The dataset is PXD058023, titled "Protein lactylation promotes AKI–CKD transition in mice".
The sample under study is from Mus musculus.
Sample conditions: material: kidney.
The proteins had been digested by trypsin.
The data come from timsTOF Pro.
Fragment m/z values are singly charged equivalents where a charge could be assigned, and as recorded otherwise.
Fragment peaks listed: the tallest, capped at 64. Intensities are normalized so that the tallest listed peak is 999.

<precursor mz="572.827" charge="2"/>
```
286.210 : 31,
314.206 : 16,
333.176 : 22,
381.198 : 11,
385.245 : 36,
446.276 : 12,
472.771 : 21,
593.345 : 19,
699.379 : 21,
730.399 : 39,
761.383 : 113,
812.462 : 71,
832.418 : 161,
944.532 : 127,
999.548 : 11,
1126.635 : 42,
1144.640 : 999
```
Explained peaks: 446.28 -> y3, 593.35 -> y4, 730.40 -> y5, 944.53 -> y6, 472.77 -> y6++, 699.38 -> b5, 812.46 -> b6, 1144.64 -> p
ID: TVK(hib)HFIWK
Confidence in the match: probable
Close rivals: none in contention
Mods: hydroxyisobutyrylation on K3
Molecular formula: C57H85N13O12
Monoisotopic mass: 1143.6441 Da
Explained intensity: 75%
Cleavages seen: 5 of 7
Source protein: WD repeat-containing protein 48 (Wdr48, Q8BH57)
Taxon: Mus musculus